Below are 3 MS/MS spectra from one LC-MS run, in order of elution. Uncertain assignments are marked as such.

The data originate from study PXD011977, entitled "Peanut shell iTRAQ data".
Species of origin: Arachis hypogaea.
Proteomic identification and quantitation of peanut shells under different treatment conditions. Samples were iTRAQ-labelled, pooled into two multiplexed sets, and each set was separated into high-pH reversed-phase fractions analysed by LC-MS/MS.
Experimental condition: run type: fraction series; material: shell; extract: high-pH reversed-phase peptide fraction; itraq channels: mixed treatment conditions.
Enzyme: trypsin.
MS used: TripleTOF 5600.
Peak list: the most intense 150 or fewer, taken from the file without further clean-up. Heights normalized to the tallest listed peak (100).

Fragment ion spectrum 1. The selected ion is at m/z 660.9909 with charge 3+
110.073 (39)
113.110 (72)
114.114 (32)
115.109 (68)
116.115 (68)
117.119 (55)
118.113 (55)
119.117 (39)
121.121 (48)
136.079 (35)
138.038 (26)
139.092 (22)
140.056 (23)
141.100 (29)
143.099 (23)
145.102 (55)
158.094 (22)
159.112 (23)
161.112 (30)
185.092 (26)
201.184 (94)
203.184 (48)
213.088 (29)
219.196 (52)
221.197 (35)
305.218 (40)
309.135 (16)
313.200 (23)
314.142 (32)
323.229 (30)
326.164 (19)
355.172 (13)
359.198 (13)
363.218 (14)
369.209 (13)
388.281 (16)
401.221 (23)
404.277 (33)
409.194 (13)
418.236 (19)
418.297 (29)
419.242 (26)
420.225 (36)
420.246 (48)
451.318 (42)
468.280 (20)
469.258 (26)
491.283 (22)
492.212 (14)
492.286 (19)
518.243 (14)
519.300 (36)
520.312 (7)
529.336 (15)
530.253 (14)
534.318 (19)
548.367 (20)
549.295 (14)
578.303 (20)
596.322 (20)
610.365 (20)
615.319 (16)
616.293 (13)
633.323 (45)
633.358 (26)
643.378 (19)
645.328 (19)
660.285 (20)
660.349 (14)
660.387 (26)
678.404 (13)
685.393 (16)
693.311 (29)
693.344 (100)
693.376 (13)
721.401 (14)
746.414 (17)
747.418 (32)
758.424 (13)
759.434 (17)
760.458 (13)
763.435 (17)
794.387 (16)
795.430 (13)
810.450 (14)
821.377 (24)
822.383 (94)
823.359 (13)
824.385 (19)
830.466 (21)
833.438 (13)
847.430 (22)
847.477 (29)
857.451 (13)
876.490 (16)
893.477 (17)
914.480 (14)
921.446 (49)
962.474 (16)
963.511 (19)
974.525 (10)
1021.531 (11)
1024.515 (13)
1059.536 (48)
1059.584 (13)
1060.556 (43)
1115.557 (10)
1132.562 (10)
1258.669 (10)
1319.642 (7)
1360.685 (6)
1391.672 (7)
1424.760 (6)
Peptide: [+304.2054]-DASDEVPDTINTGVSR picked at isotope +1
Confidence: 99%
Molecular formula: C74[13C]7H134N23[15N]O33 | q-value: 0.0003
Labelled peaks: 693.344 is b4; 822.383 is b5; 113.110 is tag reporter; 115.109 is tag reporter; 116.115 is tag reporter; 118.113 is tag reporter; 117.119 is tag reporter; 921.446 is b6; 121.121 is tag reporter; 1059.536 is y10; 420.246 is b1; 633.323 is y6; 119.117 is tag reporter; 747.418 is y7 iso1; 114.114 is tag reporter; 847.477 is y8; 401.221 is y4-NH3; 158.094 is y1-NH3; 491.283 is b2; 578.303 is b3; 418.236 is y4; 746.414 is y7; 615.319 is y6-H2O; 794.387 is a5; 962.474 is y9; 616.293 is y6-NH3

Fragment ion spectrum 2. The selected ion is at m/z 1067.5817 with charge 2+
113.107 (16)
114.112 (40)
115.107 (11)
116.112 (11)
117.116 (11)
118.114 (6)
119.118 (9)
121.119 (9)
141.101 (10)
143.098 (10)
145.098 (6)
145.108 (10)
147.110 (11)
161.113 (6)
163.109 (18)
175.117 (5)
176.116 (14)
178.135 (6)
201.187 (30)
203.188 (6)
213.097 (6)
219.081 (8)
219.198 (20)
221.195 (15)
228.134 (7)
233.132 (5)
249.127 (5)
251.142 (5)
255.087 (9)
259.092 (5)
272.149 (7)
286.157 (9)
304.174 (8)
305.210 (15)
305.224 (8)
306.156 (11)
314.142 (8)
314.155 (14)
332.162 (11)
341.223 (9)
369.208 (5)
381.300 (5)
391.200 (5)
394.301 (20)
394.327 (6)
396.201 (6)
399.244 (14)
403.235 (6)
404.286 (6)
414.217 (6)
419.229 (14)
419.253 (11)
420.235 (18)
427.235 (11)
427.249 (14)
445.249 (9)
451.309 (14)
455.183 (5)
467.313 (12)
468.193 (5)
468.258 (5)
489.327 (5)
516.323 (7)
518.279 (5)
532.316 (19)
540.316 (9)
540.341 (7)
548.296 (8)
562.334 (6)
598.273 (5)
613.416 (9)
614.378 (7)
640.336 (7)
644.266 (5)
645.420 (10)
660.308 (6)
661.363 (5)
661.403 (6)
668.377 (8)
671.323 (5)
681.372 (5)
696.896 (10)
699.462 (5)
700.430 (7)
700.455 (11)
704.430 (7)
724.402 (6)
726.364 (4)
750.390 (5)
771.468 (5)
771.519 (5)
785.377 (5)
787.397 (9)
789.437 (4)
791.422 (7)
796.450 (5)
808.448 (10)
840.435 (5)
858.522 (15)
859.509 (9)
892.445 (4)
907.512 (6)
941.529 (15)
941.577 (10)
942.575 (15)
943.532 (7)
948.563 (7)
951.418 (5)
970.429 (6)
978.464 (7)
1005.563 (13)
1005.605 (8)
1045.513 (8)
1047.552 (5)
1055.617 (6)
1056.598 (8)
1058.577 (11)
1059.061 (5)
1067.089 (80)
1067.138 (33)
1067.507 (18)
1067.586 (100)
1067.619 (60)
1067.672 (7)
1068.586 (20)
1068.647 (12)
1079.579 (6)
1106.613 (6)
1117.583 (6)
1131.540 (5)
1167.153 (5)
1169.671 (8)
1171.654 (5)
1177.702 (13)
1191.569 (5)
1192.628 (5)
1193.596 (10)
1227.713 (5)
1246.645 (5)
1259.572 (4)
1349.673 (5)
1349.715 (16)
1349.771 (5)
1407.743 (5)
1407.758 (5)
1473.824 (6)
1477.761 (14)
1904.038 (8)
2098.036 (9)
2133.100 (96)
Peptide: [+304.2054]-DQIFVGDINTLYK[+304.2054]
Confidence: 70%
Labelled peaks: 114.112 is tag reporter; 420.235 is b1; 113.107 is tag reporter; 305.210 is whole tag; 451.309 is y1; 115.107 is tag reporter; 116.112 is tag reporter; 117.116 is tag reporter; 1058.577 is p-H2O 2+; 808.448 is b4; 119.118 is tag reporter; 121.119 is tag reporter; 548.296 is b2; 614.378 is y2; 791.422 is b4-NH3; 1079.579 is b7; 1055.617 is y6; 118.114 is tag reporter; 907.512 is b5; 1473.824 is y10; 1227.713 is y8; 1192.628 is b8; 1407.743 is b10

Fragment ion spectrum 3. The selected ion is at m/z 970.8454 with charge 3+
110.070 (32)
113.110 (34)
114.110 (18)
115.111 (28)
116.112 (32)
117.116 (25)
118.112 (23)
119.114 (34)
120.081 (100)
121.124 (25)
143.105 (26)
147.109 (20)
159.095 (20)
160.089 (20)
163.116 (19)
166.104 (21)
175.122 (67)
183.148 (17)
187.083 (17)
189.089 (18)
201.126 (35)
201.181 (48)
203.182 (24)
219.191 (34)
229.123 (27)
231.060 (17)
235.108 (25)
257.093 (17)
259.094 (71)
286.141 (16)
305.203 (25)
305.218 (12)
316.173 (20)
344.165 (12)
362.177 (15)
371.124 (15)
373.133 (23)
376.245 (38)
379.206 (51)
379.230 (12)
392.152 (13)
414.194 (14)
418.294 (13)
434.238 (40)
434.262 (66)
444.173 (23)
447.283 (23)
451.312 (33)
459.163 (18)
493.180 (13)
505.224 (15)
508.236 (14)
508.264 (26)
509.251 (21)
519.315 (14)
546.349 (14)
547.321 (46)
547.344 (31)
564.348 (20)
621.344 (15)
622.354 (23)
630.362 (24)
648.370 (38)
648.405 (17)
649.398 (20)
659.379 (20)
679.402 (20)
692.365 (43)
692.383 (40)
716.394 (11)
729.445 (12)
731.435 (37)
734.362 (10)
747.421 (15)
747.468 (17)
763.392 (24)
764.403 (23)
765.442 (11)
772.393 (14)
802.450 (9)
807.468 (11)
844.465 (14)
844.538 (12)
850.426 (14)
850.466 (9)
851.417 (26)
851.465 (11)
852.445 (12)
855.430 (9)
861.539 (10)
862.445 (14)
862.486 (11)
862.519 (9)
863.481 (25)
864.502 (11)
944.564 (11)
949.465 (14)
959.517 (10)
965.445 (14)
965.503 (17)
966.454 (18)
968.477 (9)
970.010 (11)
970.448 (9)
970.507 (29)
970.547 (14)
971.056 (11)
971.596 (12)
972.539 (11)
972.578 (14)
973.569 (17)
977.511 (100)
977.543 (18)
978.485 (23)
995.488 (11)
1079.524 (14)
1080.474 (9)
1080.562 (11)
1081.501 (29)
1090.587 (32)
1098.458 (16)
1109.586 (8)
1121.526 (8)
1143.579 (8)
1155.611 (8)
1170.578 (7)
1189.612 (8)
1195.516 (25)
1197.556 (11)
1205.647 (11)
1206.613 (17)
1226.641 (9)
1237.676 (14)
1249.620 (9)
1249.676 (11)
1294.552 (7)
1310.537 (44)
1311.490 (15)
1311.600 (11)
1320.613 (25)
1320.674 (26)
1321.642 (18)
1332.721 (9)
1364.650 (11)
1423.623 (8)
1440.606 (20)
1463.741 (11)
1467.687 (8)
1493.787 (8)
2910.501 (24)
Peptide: [+304.2054]-AAVNALQHQPIVN[+0.9840]AVIDGDDIIYR
Confidence: 55%
Other candidates: [+304.2054]-AAVNALQHQPIVNAVIDGDDIIYR picked at isotope +1, probability 20%
Either deamidation, or the instrument picked a heavier isotope.
Labelled peaks (top candidate): 175.122 is y1; 547.321 is y4-NH3; 434.238 is y3-NH3; 376.245 is b1; 731.435 is b5; 113.110 is tag reporter; 119.114 is tag reporter; 110.070 is H immonium; 116.112 is tag reporter; 1090.587 is y19 2+; 115.111 is tag reporter; 851.417 is y7; 117.116 is tag reporter; 118.112 is tag reporter; 447.283 is b2; 564.348 is y4; 966.454 is y8; 114.110 is tag reporter; 546.349 is b3; 972.578 is b7; 1237.676 is b9; 1079.524 is y9; 765.442 is b12-NH3 2+; 1364.650 is y12; 1463.741 is y13; 1249.620 is y11